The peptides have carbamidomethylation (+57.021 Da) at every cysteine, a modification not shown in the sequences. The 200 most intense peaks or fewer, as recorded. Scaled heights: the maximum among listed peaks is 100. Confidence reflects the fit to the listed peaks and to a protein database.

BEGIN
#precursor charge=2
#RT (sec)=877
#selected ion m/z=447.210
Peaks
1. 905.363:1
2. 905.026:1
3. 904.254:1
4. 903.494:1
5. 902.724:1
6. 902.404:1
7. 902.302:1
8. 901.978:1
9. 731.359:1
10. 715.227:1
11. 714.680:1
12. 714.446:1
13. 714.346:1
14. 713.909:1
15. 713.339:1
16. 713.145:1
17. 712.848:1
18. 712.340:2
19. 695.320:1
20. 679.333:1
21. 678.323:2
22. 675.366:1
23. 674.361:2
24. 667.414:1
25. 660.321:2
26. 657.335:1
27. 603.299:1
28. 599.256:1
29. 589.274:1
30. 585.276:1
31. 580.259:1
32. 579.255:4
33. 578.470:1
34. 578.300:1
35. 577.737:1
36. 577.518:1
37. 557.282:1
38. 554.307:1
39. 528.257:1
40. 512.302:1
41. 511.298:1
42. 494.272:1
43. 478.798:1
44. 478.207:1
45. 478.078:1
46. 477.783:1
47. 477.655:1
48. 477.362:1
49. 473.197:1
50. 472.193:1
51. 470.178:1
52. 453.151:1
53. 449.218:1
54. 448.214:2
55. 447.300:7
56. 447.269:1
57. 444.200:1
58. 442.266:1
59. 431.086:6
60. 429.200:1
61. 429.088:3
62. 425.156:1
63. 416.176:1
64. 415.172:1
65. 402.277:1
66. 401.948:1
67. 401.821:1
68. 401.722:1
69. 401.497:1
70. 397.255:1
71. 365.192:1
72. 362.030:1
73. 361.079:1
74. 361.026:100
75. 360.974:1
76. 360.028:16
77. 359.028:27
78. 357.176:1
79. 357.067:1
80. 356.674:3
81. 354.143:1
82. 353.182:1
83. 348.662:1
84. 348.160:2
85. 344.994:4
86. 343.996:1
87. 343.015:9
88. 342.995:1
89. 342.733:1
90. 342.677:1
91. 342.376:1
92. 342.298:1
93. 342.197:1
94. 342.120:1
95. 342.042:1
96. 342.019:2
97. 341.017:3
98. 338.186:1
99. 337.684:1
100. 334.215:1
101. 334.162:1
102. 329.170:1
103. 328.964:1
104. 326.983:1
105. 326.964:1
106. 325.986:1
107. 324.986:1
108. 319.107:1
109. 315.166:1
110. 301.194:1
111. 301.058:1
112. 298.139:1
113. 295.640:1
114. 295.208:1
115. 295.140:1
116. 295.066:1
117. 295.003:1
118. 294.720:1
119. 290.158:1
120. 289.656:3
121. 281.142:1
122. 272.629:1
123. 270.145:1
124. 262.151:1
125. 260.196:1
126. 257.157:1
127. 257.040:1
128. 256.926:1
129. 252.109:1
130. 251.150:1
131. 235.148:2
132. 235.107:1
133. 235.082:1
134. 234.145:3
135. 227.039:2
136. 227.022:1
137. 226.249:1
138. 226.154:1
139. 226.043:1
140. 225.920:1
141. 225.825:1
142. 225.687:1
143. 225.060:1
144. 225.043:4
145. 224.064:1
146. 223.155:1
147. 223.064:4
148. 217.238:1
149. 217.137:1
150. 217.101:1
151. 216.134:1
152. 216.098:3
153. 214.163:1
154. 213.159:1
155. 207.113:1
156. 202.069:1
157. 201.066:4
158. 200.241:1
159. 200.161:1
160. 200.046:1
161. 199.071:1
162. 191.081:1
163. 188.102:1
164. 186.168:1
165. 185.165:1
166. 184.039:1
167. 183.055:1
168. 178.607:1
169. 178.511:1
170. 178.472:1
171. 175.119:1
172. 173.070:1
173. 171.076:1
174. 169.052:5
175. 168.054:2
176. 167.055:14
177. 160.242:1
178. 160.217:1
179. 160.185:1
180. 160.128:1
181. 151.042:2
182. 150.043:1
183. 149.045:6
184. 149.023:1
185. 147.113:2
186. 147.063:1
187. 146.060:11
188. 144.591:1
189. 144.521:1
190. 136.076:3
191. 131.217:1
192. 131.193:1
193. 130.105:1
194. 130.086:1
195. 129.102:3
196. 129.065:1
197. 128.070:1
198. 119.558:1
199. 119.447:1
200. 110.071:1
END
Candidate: TNVMGESR (good)
PTMs: none
Formula: C34H60N12O14S
Calculated mass: 892.4073 Da
Protein match: Predicted coiled-coil protein (A0A0F7SGD4)
Order not shown by the fragments: T1-N2, M4-E6
Ions assigned: y1 (175.119), y2 (262.151), y5 (579.255), y6 (678.323), b2 (216.098), b3 (315.166), y6-H2O (660.321), b2-NH3 (199.071), b3-NH3 (298.139), a2 (188.102), b2 isotope (217.101), y5 isotope (580.259)

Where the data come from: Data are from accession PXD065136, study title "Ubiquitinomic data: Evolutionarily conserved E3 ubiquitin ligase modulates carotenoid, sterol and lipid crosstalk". The analysed material came from Phaffia rhodozyma. Proteins were extracted from 12 h cultures in urea buffer, alkylated with iodoacetamide, digested with trypsin and desalted on C18. K-ε-GG peptides were enriched by antibody. Analysis used nanoLC C18 on a Q Exactive HF-X in positive mode, DDA top20 with HCD. Recorded for this sample: strain: CBS 6938; material: cells; time: 12 h culture; extract: K-ε-GG ubiquitin remnant peptide enrichment. Digestion of the proteins employed trypsin. Acquisition: HCD on Q Exactive HF-X.